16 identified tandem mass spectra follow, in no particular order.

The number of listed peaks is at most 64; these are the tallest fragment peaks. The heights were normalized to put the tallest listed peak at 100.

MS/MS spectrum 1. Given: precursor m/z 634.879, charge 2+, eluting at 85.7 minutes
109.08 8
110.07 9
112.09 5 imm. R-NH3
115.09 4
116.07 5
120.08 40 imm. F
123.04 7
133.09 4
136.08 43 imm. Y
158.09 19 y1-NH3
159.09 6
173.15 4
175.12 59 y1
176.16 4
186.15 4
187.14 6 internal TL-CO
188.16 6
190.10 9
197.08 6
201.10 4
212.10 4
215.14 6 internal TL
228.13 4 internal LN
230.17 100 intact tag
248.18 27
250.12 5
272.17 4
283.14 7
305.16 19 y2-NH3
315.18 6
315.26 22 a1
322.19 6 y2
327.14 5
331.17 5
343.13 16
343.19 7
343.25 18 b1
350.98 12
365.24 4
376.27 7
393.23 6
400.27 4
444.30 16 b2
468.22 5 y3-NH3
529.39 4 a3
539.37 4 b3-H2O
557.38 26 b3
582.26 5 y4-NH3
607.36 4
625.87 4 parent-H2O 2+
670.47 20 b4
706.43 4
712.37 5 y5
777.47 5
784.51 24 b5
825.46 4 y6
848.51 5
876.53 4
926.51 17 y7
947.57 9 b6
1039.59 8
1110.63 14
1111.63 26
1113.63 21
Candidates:
#1 (+229.16)-ITLLNYFR | secure, 99%

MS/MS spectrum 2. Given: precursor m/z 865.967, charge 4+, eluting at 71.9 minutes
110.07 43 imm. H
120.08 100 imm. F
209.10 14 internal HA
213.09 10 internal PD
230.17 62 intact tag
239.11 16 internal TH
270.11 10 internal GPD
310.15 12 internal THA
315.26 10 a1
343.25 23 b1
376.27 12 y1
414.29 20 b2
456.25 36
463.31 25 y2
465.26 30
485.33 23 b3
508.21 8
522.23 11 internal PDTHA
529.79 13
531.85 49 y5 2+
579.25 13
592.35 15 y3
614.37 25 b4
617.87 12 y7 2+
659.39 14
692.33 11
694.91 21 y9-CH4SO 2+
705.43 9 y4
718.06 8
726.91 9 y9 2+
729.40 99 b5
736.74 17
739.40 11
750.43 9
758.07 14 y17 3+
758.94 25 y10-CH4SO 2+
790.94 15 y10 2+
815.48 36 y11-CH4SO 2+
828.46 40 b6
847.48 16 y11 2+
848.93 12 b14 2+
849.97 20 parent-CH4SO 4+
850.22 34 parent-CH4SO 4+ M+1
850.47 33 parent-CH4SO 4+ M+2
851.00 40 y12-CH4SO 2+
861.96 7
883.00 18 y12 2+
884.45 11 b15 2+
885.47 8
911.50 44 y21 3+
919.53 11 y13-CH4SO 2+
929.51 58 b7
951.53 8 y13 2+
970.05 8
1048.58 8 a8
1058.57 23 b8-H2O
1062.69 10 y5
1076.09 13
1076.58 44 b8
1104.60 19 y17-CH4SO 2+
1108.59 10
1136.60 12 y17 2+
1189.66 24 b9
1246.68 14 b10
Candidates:
#1 (+229.16)-LAAEDVTFIGPDTHAIQAM(+15.99)GDK(+229.16)IESK(+229.16) | secure, 99%

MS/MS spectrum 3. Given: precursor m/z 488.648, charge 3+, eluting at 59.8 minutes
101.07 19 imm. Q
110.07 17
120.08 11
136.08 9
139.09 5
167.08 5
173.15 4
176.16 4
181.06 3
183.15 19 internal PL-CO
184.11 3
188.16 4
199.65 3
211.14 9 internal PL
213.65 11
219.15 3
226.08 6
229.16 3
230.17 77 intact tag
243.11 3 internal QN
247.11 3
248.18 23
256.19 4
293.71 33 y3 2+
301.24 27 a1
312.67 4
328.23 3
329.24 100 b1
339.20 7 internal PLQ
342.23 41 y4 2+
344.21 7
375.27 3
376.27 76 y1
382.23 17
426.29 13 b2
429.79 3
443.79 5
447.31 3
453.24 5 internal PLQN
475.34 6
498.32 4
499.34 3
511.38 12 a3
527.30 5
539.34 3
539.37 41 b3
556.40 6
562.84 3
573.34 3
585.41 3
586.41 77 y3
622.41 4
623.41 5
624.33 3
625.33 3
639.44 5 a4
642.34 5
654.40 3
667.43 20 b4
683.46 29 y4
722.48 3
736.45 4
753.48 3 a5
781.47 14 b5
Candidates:
#1 (+229.16)-VPLQNPPIK(+229.16) | secure, 99%

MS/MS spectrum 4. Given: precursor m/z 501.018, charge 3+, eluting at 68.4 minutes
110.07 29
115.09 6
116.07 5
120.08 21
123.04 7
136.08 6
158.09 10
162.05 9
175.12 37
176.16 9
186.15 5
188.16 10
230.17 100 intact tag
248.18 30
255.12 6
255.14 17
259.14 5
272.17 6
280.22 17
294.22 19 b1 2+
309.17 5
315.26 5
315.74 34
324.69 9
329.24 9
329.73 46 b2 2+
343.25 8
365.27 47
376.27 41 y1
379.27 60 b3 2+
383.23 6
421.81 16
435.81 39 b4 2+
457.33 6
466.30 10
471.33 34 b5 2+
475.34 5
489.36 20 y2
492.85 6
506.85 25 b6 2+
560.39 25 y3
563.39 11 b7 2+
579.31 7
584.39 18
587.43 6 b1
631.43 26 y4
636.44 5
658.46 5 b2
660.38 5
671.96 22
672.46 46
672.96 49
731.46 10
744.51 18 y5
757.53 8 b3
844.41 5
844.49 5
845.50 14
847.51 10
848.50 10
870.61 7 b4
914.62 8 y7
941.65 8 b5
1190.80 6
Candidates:
#1 (+229.16)-K(+229.16)AVLAALK(+229.16) | secure, 99%

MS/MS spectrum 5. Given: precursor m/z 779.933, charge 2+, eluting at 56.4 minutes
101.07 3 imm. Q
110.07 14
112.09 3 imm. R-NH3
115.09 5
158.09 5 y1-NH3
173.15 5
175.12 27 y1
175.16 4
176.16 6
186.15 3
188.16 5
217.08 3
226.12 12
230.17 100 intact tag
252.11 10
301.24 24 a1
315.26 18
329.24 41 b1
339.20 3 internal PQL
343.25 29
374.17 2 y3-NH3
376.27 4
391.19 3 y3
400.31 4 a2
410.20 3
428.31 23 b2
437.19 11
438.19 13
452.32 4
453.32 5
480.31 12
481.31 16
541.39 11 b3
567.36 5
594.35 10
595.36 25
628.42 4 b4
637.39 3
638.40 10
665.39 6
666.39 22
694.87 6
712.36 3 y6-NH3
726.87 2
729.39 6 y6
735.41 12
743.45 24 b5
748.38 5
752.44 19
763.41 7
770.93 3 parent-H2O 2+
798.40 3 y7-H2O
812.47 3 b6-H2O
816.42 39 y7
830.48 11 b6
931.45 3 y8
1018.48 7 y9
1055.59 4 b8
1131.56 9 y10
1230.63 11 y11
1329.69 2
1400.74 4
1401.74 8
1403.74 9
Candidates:
#1 (+229.16)-VVLSDSPQLSER | secure, 99%

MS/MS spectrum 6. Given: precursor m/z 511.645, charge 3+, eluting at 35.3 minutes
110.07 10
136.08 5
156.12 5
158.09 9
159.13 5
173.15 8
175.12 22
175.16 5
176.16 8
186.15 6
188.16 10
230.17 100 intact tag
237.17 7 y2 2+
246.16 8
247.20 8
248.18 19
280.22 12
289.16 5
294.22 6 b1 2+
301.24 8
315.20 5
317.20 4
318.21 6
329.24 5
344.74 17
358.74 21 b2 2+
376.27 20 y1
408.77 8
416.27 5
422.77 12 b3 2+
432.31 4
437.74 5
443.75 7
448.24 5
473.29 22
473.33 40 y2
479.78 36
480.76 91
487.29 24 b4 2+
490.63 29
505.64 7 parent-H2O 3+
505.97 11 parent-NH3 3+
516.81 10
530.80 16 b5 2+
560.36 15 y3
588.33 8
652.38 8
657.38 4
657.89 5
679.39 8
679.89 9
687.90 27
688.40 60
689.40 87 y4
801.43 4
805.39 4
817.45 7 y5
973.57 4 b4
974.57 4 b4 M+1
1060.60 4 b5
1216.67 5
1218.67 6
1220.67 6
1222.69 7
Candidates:
#1 (+229.16)-K(+229.16)EQESPK(+229.16) | secure, 99%

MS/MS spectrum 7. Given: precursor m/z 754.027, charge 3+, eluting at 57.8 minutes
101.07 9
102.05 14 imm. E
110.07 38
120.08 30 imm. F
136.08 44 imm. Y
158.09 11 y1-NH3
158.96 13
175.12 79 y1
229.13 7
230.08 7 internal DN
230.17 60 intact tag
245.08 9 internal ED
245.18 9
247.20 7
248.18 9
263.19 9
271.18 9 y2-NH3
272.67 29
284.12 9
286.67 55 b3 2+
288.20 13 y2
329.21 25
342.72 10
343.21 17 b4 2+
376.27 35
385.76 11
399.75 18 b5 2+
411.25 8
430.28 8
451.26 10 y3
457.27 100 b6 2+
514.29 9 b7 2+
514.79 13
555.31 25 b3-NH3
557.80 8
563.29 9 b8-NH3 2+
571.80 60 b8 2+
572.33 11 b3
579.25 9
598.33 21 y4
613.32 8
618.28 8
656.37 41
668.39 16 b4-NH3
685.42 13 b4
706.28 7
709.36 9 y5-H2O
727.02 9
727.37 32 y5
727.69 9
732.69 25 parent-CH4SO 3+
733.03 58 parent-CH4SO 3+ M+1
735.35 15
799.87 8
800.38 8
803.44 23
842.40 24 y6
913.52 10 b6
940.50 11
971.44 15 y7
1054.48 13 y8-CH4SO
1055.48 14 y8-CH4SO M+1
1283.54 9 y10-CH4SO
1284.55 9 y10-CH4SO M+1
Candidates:
#1 (+229.16)-RGEIIDNDM(+15.99)EDEFYLR | secure, 99%

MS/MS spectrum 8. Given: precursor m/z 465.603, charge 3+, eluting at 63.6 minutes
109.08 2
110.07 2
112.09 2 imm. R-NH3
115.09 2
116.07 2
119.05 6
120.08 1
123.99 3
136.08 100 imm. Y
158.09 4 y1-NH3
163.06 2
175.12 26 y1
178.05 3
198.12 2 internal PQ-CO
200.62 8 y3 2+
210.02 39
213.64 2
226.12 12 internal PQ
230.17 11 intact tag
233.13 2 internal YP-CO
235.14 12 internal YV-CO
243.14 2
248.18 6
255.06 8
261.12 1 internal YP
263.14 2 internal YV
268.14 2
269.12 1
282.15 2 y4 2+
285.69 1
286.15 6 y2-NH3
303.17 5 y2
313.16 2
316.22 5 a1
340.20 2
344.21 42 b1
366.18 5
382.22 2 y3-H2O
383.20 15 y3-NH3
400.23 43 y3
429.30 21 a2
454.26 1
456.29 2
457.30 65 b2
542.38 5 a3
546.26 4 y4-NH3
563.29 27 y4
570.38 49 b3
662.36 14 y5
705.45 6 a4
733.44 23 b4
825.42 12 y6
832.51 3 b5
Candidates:
#1 (+229.16)-NLLYVYPQR | secure, 99%

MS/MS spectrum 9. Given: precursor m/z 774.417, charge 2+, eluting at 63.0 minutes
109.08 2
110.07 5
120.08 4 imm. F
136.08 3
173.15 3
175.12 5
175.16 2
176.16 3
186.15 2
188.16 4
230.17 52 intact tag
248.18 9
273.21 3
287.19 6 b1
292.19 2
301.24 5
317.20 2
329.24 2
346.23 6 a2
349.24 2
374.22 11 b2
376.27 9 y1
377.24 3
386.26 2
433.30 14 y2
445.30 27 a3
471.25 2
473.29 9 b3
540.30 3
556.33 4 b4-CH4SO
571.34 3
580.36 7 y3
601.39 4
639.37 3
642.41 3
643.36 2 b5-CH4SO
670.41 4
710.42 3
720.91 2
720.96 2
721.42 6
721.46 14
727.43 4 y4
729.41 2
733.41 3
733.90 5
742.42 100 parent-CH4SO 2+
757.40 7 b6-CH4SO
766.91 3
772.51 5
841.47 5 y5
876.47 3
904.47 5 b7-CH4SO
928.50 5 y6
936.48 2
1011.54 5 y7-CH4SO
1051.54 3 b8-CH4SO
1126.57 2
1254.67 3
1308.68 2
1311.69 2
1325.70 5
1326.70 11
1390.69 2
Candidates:
#1 (+229.16)-GSVM(+15.99)SNFFGK(+229.16) | secure, 99%

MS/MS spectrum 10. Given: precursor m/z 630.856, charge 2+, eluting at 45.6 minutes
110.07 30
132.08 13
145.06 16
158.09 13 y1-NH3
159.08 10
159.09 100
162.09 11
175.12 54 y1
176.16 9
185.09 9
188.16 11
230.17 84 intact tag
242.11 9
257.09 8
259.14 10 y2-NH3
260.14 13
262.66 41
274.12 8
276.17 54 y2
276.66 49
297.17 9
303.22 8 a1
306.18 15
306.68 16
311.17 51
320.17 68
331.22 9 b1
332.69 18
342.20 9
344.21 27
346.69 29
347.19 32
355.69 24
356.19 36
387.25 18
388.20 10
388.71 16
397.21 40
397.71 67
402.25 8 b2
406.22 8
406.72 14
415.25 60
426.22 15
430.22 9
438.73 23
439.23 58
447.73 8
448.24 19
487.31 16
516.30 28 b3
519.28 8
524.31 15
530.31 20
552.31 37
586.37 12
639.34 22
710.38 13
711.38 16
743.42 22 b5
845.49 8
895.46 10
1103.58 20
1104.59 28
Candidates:
#1 (+229.16)-TANINLETR | probable, 90%

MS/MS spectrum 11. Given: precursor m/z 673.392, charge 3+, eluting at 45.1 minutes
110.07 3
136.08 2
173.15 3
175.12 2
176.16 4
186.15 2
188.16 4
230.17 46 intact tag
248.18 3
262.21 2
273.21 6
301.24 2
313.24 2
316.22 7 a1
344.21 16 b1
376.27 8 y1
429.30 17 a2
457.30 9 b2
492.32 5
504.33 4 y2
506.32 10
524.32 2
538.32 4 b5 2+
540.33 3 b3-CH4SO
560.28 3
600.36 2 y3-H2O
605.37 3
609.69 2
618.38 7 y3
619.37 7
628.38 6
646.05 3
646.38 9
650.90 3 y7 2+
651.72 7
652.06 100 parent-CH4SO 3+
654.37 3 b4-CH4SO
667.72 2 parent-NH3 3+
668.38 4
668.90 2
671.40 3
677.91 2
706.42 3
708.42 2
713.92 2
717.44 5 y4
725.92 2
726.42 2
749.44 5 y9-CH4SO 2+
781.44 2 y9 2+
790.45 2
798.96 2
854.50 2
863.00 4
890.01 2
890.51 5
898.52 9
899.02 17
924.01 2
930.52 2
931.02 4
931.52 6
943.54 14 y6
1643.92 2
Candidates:
#1 (+229.16)-NIM(+15.99)NK(+229.16)PEVNQK(+229.16) | secure, 99%

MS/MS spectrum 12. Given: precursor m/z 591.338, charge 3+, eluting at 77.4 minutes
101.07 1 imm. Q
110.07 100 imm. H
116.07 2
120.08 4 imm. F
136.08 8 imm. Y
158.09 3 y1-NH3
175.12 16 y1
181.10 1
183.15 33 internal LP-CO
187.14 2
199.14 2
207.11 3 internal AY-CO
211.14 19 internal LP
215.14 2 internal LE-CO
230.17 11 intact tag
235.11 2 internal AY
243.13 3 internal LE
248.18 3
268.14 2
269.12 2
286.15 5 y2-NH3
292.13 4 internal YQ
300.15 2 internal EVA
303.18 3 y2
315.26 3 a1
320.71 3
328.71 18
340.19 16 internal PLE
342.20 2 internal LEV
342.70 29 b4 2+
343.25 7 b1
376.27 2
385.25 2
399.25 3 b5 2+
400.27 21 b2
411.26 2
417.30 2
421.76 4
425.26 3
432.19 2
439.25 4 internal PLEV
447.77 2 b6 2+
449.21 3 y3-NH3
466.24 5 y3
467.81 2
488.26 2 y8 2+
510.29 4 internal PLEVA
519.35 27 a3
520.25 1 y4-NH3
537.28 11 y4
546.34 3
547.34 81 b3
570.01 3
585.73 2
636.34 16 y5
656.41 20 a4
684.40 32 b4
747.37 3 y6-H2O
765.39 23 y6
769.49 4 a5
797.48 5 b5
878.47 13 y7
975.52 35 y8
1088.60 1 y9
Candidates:
#1 (+229.16)-LGFHLPLEVAYQR | secure, 99%

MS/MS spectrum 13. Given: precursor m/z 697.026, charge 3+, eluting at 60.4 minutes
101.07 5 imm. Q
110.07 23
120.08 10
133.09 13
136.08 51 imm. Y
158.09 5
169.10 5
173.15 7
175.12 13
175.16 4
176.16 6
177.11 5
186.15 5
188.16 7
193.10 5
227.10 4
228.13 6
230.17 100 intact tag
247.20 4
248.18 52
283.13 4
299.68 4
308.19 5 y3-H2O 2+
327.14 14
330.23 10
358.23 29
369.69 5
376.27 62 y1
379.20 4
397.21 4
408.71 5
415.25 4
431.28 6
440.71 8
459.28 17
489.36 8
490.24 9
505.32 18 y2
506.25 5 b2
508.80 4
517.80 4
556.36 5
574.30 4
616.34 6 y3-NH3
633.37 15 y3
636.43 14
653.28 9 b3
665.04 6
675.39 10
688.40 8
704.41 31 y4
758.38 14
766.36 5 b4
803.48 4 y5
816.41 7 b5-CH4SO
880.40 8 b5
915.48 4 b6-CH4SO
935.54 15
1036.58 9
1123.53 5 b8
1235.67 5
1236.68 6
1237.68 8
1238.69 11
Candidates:
#1 (+229.16)-M(+15.99)EM(+15.99)INVSGYVAQEK(+229.16) | secure, 99%

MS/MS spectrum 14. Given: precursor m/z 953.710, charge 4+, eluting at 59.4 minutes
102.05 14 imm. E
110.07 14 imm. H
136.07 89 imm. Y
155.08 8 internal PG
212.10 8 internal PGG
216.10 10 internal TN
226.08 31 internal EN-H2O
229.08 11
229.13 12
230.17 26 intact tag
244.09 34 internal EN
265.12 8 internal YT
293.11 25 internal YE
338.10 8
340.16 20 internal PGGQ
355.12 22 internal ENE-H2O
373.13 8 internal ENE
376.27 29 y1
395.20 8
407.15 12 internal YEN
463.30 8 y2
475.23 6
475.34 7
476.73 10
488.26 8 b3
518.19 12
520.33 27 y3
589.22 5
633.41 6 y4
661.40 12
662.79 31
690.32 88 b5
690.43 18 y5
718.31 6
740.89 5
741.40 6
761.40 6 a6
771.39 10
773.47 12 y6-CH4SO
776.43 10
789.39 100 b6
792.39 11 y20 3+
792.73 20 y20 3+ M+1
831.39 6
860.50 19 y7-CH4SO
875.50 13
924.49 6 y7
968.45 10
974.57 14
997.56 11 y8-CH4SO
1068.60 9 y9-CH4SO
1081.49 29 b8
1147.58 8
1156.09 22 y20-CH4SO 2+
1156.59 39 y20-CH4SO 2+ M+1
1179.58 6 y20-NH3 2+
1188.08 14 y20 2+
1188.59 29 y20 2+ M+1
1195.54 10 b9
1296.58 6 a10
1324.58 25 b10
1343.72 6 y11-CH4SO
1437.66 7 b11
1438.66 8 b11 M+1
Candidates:
#1 (+229.16)-SGNSDVYENEIPGGQYTNLHFQAHSM(+15.99)GLGSK(+229.16) | probable, 90%

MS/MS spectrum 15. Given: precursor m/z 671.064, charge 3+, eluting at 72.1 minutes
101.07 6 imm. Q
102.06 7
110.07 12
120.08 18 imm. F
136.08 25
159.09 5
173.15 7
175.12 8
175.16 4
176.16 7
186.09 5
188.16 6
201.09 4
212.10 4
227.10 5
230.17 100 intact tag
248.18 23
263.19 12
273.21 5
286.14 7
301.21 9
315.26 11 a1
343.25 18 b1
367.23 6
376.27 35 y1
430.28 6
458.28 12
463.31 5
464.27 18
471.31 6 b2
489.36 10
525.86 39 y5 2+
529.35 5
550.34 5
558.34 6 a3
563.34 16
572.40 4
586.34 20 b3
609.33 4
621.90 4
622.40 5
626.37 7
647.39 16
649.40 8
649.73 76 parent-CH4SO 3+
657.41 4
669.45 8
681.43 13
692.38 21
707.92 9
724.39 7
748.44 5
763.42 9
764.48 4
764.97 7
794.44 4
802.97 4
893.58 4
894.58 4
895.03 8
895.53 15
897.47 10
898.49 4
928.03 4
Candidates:
#1 (+229.16)-LQDM(+15.99)LDGFIK(+229.16)K(+229.16) | secure, 98%

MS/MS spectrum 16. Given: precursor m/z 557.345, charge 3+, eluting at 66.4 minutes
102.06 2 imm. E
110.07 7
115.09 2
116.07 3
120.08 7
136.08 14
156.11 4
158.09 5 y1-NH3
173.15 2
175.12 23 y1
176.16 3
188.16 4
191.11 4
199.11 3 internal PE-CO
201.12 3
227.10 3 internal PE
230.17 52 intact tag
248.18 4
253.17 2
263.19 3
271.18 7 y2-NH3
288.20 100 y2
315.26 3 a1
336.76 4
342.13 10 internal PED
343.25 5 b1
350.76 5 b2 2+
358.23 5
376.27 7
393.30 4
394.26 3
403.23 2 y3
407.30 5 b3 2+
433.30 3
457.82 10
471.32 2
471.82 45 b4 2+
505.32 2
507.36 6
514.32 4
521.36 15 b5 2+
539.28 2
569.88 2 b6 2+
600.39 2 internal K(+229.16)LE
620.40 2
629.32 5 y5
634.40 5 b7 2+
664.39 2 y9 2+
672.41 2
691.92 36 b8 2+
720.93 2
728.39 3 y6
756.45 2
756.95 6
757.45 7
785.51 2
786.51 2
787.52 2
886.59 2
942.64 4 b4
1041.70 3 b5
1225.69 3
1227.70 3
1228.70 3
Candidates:
#1 (+229.16)-IK(+229.16)LEVPEDLR | secure, 99%

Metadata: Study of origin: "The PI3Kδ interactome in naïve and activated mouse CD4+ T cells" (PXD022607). Taxonomy: Mus musculus. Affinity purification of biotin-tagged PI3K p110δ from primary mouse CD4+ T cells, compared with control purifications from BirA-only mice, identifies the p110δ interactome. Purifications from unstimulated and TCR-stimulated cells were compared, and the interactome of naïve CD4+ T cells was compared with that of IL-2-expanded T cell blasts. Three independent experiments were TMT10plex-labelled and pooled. Sample conditions: material: CD4+ T cell blasts; extract: streptavidin affinity purification; mixed: p110δ-AviTag vs control pull-down, unstimulated vs TCR-stimulated. Digestion of the proteins employed trypsin. Fragmentation was carried out by HCD, with Q Exactive Plus as the instrument.